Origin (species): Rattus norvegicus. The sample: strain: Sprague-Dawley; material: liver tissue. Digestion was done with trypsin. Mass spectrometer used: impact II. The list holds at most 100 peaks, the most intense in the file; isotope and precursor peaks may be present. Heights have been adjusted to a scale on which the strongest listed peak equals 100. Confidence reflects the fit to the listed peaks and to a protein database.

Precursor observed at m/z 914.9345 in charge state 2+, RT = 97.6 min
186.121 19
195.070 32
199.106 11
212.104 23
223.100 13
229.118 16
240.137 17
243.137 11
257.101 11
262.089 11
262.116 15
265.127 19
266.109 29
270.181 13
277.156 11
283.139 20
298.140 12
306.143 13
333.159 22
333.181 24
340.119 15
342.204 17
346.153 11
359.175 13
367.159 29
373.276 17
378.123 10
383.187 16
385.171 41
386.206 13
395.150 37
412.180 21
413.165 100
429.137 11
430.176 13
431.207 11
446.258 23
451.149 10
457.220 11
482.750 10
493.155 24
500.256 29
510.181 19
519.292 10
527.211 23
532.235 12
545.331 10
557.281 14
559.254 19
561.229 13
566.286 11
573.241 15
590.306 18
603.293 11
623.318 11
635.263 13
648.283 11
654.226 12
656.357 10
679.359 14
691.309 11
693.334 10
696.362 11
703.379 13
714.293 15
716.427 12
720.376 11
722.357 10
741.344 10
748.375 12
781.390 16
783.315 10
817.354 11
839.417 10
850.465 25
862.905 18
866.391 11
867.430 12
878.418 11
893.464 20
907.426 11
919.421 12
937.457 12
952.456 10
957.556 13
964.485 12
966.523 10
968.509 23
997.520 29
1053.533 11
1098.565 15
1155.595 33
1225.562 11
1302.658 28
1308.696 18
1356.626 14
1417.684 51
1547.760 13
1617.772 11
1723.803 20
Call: NPAEDFGTFFSAVIDAK (99%)
Molecular formula: C84H121N19O27
Mass error: -7.4 ppm
Explained intensity: 33%
Bond coverage: 11 of 16
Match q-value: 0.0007
Measured neutral mass: 1827.854 Da
Cleavage: one end was not made by the enzyme
Assignments: 333.181: y3, 446.258: y4, 545.331: y5, 850.465: y8, 997.520: y9, 1098.565: y10, 1155.595: y11, 1302.658: y12, 1417.684: y13, 1617.772: y15, 212.104: b2, 283.139: b3, 412.180: b4, 527.211: b5, 265.127: b3-H2O, 266.109: b3-NH3, 395.150: b4-NH3, 510.181: b5-NH3, 298.140: internal-PAE, 306.143: internal-FGT, 413.165: internal-PAED